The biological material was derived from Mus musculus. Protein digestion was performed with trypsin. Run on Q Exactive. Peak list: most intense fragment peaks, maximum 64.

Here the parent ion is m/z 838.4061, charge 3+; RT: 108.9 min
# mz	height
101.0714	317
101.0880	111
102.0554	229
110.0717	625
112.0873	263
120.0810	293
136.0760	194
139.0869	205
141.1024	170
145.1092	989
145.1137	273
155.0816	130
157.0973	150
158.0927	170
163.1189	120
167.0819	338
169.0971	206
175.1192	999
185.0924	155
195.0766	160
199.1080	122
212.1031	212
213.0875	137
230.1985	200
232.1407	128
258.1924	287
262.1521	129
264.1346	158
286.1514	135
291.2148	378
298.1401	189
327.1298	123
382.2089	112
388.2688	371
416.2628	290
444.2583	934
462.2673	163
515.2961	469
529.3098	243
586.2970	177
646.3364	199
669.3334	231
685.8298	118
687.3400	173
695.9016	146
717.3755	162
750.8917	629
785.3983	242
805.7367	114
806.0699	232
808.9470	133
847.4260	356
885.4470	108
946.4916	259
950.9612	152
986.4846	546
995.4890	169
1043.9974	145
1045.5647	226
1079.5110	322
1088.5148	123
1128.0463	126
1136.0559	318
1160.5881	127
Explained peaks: 175.1192 y1, 145.1092 cleaved tag, 444.2583 b3, 750.8917 y14++, 986.4846 y19-H3PO4++, 515.2961 b4, 847.4260 y8, 167.0819 internal PS-H2O, 1079.5110 y21-H3PO4++, 101.0714 imm. Q, 416.2628 y3, 258.1924 b1, 112.0873 imm. R-NH3, 946.4916 y9, 785.3983 y15-H3PO4++, 806.0699 prec-H3PO4+++ isotope, 102.0554 imm. E, 1045.5647 y10, 230.1985 a1, 646.3364 b5, 158.0927 y1-NH3, 717.3755 b6, 185.0924 internal PS, 950.9612 y18-H3PO4++, 157.0973 internal VG, 1043.9974 y20-H3PO4++, 286.1514 y2-NH3, 1160.5881 y11, 685.8298 b12-H3PO4++, 805.7367 prec-H3PO4+++
ID: [+144.1021]-LADAMAES[+79.9663]PSRDVVGSGTELQR, fairly high
Mods: an iTRAQ 4-plex tag on the N-terminus and phosphorylation on S8
Chemical formula: C97[13C]3H170N30[15N]O40PS
Theoretical neutral mass: 2512.1751 Da
Explained intensity: 59%
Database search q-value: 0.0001
From protein: BCAS3 microtubule associated cell migration factor (Bcas3, Q8CCN5)
Protein positions: 862-883
Organism: Mus musculus
Precursor neutral mass: 2512.196 Da
Order not fixed by the main ion series: A2-D3, E7-S8, P9-R11, G15-E19, L20-Q21